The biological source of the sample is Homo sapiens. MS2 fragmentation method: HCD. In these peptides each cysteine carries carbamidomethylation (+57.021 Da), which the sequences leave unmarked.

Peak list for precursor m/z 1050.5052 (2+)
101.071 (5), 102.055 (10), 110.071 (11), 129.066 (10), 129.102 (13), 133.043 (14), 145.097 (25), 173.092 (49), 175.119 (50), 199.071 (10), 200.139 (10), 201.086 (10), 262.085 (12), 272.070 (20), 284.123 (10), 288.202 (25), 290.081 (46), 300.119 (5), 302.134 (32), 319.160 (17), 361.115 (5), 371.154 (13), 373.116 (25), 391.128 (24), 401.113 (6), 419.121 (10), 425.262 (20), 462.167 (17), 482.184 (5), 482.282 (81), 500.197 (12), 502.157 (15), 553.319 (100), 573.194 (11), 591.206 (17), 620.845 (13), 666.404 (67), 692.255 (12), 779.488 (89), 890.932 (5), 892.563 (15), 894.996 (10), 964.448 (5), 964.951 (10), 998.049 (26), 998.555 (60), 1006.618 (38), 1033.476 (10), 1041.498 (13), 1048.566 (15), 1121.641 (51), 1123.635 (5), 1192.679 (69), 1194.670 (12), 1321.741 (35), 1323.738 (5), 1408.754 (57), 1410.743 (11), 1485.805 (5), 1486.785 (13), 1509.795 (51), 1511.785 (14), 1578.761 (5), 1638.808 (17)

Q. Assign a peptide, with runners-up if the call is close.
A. TAECETSEADNILLAGHLR, 0.99

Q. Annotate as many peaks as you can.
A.
175.12: y_1+
288.20: y_2+
425.26: y_3+
482.28: y_4+
553.32: y_5+
666.40: y_6+
779.49: y_7+
892.56: y_8+
1006.62: y_9+
1121.64: y_10+
1192.68: y_11+
1408.75: y_13+
1509.80: y_14+
173.09: b_2+
302.13: b_3+
462.17: b_4+
591.21: b_5+
692.26: b_6+
890.93: y_16-H2O++
284.12: b_3-H2O+
573.19: b_5-H2O+
145.10: a_2+
1041.50: parent-H2O++
101.07: int. AG-CO
129.07: int. AG
201.09: int. AE
262.09: int. EC-CO
272.07: int. EC-H2O
290.08: int. EC
361.12: int. AEC
373.12: int. CET-H2O
391.13: int. CET
401.11: int. ECE-H2O
419.12: int. ECE
102.06: imm E
110.07: imm H
133.04: imm C(cam)